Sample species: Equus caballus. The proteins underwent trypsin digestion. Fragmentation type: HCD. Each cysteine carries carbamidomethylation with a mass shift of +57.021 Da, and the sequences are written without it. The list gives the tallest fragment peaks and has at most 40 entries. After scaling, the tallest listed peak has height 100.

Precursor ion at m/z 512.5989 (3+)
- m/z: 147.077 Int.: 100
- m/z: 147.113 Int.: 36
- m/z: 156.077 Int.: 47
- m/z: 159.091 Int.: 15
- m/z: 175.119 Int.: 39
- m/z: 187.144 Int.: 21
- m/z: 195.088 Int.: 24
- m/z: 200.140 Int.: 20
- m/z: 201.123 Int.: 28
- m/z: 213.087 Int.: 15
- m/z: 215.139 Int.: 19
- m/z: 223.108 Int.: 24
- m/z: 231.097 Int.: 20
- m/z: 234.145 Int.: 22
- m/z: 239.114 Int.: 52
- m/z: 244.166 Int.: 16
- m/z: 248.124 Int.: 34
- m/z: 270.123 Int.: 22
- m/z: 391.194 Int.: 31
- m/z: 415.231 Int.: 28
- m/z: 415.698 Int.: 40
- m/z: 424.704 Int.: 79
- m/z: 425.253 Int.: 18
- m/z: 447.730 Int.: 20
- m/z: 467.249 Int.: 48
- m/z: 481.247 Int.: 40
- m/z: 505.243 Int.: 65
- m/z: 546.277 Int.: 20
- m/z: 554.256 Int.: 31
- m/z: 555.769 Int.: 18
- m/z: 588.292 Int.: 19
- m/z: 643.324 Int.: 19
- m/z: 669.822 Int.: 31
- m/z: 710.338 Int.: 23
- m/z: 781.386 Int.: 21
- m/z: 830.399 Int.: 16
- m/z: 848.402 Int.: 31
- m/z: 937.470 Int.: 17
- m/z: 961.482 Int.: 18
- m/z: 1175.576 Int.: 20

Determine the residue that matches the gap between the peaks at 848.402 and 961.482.
The distance between the peaks is 113.080, which fits the residue mass of leucine or isoleucine (L/I), 113.084.

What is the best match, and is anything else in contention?
THGIHTSNIVDLTQ (firm)

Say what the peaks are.
147.077 (y1), 248.124 (y2), 239.114 (b2), 546.277 (b5), 848.402 (b8), 424.704 (b8++), 961.482 (b9), 481.247 (b9++), 1175.576 (b11), 588.292 (b11++), 231.097 (y2-NH3), 555.769 (y10-NH3++), 830.399 (b8-H2O), 415.698 (b8-H2O++), 187.144 (LT-CO internal), 195.088 (HG internal), 215.139 (LT internal)